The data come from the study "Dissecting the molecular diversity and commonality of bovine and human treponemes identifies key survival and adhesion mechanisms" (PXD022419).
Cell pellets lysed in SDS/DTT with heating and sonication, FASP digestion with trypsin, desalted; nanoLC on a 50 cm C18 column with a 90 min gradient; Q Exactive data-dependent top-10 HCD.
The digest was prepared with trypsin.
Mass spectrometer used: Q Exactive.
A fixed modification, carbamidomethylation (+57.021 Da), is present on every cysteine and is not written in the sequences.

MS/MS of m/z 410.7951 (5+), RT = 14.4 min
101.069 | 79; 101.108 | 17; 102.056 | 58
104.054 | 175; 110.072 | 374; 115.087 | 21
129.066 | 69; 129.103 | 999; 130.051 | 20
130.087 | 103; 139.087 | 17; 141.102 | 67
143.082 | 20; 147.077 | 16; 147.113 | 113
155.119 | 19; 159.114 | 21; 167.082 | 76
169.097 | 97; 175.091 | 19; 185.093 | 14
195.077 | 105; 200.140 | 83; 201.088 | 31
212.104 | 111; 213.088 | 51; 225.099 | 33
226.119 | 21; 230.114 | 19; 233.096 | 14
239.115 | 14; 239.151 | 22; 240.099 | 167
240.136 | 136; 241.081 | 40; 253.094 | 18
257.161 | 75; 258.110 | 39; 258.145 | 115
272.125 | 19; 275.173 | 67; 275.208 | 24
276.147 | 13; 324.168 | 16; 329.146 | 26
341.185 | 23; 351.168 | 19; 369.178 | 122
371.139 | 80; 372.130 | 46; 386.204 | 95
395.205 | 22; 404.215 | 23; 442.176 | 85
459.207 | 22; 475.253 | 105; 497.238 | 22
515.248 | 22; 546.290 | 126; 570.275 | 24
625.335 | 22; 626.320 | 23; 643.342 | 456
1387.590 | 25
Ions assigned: 147.113 [y1] | 275.208 [y2] | 225.099 [b2] | 324.168 [b3] | 395.205 [b4] | 1387.590 [b12] | 129.103 [y1-H2O] | 130.087 [y1-NH3] | 386.204 [b7-H2O(2+)] | 240.136 [internal-SVA-H2O] | 258.145 [internal-SVA] | 101.108 [imm(K)] | 102.056 [imm(E)] | 110.072 [imm(H)]
Proposed peptide: HSVAHKEGECHDSSVDKK (good)
Theoretical neutral mass: 2048.9334 Da
Precursor error: +2.8 ppm
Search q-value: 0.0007
Neutral mass: 2048.939 Da
Stretches of unproven order: H1-S2, H5-D12, S13-D16
Likely also present: QEMAKPAAEQK/3 at m/z 410.88, with 258.110 [b2] | 275.173 [y2] | 404.215 [y3] | 475.253 [y4] | 546.290 [y5] | 643.342 [y6]